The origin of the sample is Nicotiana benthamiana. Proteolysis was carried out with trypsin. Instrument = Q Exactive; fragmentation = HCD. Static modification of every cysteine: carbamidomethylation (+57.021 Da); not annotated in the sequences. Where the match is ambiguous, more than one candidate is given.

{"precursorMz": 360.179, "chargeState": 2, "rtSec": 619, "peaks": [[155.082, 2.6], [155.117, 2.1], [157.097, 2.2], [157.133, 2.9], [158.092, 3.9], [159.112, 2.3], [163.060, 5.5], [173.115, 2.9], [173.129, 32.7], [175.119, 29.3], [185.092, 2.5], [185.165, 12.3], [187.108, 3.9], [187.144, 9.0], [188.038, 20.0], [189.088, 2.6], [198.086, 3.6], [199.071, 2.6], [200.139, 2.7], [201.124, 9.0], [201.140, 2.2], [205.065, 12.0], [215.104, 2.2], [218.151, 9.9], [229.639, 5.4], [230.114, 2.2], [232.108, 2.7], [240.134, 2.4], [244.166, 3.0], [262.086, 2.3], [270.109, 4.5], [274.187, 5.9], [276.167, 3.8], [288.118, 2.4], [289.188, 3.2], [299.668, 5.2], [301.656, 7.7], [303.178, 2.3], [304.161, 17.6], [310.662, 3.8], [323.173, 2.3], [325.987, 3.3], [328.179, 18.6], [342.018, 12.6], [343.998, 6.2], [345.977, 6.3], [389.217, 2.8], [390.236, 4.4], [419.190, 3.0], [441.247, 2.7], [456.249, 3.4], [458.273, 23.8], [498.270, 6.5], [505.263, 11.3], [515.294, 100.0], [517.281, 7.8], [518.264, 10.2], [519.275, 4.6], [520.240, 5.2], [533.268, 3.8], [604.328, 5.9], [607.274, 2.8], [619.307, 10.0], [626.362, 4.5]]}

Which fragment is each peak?
158.092: y1-NH3, 175.119: y1, 198.086: b3-CH4SO, 205.065: b2, 229.639: y4 2+, 262.086: b3, 274.187: y2, 328.179: precursor-CH4SO 2+, 441.247: y4-NH3, 458.273: y4, 498.270: y5-NH3, 515.294: y5

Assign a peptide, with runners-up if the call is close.
GM(ox)GPSVR, probability 95%

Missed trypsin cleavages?
Count: 0.

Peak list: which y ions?
y1, y2, y4 and y5.

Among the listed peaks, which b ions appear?
b2 and b3.